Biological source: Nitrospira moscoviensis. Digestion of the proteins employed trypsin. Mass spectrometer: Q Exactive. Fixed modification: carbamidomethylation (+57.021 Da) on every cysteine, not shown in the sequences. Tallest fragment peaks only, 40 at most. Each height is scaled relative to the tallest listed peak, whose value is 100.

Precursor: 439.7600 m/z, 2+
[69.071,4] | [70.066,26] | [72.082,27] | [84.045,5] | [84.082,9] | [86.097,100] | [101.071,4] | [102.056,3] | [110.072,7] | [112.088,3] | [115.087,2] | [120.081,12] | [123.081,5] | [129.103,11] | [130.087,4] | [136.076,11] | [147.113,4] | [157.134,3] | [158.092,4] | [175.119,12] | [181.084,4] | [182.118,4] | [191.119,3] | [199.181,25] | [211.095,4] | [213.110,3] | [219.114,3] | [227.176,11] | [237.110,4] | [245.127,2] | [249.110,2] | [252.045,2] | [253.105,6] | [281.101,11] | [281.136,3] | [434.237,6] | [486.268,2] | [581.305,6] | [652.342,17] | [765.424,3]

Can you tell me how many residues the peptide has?
8 residues in total.

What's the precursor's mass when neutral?
Computed: 877.505 Da. Method: (m/z − 1.00728) × 2.

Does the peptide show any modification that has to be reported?
Modifications to report: none.

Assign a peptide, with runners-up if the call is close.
{"ILAFATSR": 0.99}

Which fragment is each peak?
immonium L/I at 86.097, a2 at 199.181, y6 at 652.342, immonium F at 120.081, y1 at 175.119, b2 at 227.176, y4 at 434.237, y5 at 581.305, y1-NH3 at 158.092, int AF at 219.114, immonium R-NH3 at 112.088, int AF-CO at 191.119, y7 at 765.424, y2-NH3 at 245.127

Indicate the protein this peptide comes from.
Putative RNA polymerase sigma factor (NITMOv2_1059, A0A0K2G976), residues 14 to 21.